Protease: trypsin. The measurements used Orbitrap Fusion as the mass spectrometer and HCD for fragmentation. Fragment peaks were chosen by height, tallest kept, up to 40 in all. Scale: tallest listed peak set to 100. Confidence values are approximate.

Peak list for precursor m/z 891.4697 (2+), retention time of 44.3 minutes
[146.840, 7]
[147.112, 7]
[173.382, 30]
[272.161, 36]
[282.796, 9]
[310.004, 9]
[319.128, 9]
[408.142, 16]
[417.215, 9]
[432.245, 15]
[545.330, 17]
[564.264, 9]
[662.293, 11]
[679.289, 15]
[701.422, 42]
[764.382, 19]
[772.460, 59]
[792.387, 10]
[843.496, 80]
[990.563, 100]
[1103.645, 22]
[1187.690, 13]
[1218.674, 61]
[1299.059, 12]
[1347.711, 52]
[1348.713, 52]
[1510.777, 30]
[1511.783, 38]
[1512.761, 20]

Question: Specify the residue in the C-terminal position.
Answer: K (lysine).

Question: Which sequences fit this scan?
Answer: TGIYEDLFAAGVIDAVK
Posterior probability: 99%

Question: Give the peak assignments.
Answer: 990.56 (y10), 843.50 (y9), 1218.67 (y12), 772.46 (y8), 1348.71 (y13 iso1), 1347.71 (y13), 701.42 (y7), 1511.78 (y14 iso1), 272.16 (b3), 1510.78 (y14), 1103.65 (y11), 764.38 (a7), 545.33 (y5), 408.14 (internal YED), 679.29 (b6), 432.25 (y4), 792.39 (b7), 417.22 (b4-H2O), 564.26 (b5), 147.11 (y1)

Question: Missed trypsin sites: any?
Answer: No site was missed.